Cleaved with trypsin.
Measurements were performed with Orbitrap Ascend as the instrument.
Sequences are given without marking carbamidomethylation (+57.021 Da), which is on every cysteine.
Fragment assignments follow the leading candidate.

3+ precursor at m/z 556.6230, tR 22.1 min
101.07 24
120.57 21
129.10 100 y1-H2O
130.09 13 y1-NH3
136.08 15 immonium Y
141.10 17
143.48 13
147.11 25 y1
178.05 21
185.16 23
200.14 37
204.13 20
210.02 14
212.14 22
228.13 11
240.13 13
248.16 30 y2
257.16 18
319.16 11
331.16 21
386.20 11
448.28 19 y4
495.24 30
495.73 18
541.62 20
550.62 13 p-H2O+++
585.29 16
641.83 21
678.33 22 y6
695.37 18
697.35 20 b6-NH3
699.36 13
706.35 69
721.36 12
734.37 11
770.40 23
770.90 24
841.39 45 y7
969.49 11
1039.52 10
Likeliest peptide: TRDLDLIYN(deam)DLSTK
Confidence: favoured